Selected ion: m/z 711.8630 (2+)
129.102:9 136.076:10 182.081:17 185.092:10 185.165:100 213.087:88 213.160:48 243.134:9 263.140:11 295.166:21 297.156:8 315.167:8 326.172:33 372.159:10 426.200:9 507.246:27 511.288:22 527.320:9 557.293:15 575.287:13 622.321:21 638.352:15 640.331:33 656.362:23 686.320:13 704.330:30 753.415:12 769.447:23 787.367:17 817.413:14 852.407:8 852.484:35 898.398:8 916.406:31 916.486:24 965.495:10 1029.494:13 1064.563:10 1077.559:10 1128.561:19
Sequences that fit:
* VLEGKEIM[+15.9949]PDLY: 0.99
Modifications: oxidation on M8
Chemical formula: C64H103N13O21S
Monoisotopic mass: 1421.7112 Da
Explained intensity: 51%
Bonds covered: 7 of 11
Species: Caenorhabditis elegans
Precursor neutral mass: 1421.711 Da
Fragment assignments: 136.076 imm. Y | 182.081 y1 | 185.165 a2 | 213.160 b2 | 295.166 y2 | 297.156 EGK-18 internal | 315.167 EGK internal | 326.172 PDL internal | 507.246 y4 | 527.320 b5 | 638.352 b6-18 | 656.362 b6 | 769.447 b7 | 852.484 b8-64 | 916.486 b8 | 1064.563 b10-64 | 1128.561 b10

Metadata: This sample is of Caenorhabditis elegans origin. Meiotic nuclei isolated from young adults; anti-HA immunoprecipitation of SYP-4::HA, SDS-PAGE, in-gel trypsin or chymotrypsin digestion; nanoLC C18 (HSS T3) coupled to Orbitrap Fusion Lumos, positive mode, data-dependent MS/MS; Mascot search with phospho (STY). The sample: strain: syp-4::ha(ie29); gfp::cosa-1(meIs8); genotype: HA-tagged SYP-4, GFP-tagged COSA-1; material: meiotic nuclei from germline; time: young adult (48 hours after L1); medium: peptone-enriched nematode growth medium with E. coli OP50; treatment: bait: anti-HA antibody (SYP-4::HA); extract: anti-HA immunoprecipitation, in-gel digestion. Enzyme: chymotrypsin.